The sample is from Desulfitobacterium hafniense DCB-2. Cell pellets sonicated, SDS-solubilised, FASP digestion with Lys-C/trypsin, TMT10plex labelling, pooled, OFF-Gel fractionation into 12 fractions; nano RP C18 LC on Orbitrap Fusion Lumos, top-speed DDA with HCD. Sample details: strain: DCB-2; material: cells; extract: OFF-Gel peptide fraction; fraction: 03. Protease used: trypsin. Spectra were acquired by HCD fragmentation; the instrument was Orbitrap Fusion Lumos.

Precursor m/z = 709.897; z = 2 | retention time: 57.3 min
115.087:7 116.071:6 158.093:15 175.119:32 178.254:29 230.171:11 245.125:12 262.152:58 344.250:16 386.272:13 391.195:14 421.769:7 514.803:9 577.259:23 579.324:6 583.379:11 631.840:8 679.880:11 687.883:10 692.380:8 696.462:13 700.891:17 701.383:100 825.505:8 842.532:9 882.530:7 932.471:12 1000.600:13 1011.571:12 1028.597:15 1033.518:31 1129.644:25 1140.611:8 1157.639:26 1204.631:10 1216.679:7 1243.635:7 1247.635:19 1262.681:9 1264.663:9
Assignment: (tmt)-RTLLEGEESR
Reliability: 99%
Modified residues: a TMT 6/10/11-plex tag on the N-terminus | Chemical formula: C56[13C]4H104N17[15N]O21 | Theoretical neutral mass: 1417.7728 Da | Explained intensity: 77% | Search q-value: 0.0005 | Organism: Homo sapiens | Peptide ends: one end was not made by the enzyme | Stretches of unproven order: L3-E5, G6-E7
Peak labels: 158.093 y1-NH3, 175.119 y1, 230.171 tag ion, 245.125 y2-NH3, 262.152 y2, 386.272 b1, 391.195 y3, 421.769 b5^2, 514.803 b7^2, 577.259 y5, 579.324 b8^2, 583.379 b3-NH3, 696.462 b4-NH3, 700.891 precursor-H2O^2, 701.383 precursor-NH3^2, 825.505 b5-NH3, 842.532 b5, 882.530 b6-NH3, 932.471 y8, 1000.600 a7, 1011.571 b7-NH3, 1028.597 b7, 1033.518 y9, 1129.644 a8, 1140.611 b8-NH3, 1157.639 b8